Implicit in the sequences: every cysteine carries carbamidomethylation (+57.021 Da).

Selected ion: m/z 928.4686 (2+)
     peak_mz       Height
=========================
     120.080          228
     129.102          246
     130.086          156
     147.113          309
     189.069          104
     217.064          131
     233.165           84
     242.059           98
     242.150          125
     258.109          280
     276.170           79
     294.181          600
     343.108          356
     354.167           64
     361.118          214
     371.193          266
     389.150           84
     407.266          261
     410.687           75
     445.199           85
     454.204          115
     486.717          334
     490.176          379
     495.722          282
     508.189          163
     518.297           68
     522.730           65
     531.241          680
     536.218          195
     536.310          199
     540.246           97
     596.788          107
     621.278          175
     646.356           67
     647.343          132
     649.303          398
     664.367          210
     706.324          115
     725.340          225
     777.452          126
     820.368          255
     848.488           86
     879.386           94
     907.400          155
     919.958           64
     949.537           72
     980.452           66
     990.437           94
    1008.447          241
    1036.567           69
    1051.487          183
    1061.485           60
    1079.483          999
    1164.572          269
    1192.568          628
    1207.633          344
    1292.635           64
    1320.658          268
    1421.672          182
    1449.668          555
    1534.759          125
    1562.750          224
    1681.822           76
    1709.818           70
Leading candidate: M[Oxidation]S[Dehydrated]ATFIGNSTAIQELFK
Probability: 65%
Other candidates: M[Oxidation]SAT[Dehydrated]FIGNSTAIQELFK [25%]
The doubt is over which residue is modified.
Precursor neutral mass: 1854.923 Da
Fragment assignments (best match): b11 = 1079.48, b12 = 1192.57, y2 = 294.18, b14 = 1449.67, b6 = 649.30, y11 = 1207.63, y1 = 147.11, QE internal = 258.11, a12 = 1164.57, IQE internal = 371.19, y3 = 407.27, b8 = 820.37, y1-H2O = 129.10, b10 = 1008.45, immonium F = 120.08, b15 = 1562.75, y5 = 664.37, y4 = 536.31, b5 = 536.22, a11 = 1051.49, a14 = 1421.67, y1-NH3 = 130.09, b9 = 907.40, y5-NH3 = 647.34, b2 = 217.06, y6 = 777.45, a15 = 1534.76, IQ internal = 242.15, b7 = 706.32, a2 = 189.07, b10-H2O = 990.44, y7 = 848.49, b4 = 389.15, y2-H2O = 276.17, a16 = 1681.82, y8 = 949.54, b16 = 1709.82, y9 = 1036.57, y4-H2O = 518.30, y5-H2O = 646.36, a10 = 980.45, parent-NH3++ = 919.96

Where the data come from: Sample: Homo sapiens. Recorded for this sample: strain: HEK293T; material: cells; genotype: overexpression of Flag-tagged Amuc_2172; treatment: bait: Flag-Amuc_2172; extract: anti-Flag immunoprecipitation. The enzyme used for digestion was trypsin. MS instrument: Orbitrap Fusion Lumos | fragmentation: HCD.